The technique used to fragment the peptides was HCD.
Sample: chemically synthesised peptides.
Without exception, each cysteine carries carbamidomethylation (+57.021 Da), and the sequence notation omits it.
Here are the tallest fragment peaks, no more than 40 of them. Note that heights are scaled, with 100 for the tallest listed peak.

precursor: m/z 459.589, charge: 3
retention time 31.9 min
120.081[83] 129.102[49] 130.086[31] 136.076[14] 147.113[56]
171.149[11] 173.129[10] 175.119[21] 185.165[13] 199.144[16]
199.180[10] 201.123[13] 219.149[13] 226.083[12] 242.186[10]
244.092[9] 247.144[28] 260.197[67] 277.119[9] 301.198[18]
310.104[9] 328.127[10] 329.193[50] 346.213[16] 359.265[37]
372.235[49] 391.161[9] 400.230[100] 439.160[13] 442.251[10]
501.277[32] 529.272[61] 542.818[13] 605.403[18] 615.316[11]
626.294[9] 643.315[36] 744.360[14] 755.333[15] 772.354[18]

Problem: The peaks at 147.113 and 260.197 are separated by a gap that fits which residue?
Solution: Spacing 113.084 -> leucine or isoleucine (L/I), residue mass 113.084.

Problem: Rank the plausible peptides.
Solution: RTAAENEFVVLK
Estimated confidence: 0.99

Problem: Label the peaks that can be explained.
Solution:
mz,ion
400.230,b4
120.081,imm F
260.197,y2
529.272,b5
147.113,y1
329.193,b3
129.102,y1-H2O
372.235,a4
359.265,y3
643.315,b6
501.277,a5
130.086,y1-NH3
247.144,int FV
605.403,y5
301.198,a3
772.354,b7
199.144,int VV
346.213,int FVV
755.333,b7-NH3
744.360,a7
219.149,int FV-CO
226.083,int EN-H2O
615.316,a6
171.149,int VV-CO
242.186,y2-H2O
277.119,int EF
244.092,int EN
391.161,int NEF
626.294,b6-NH3

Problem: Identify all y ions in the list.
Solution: y1, y2, y3 and y5.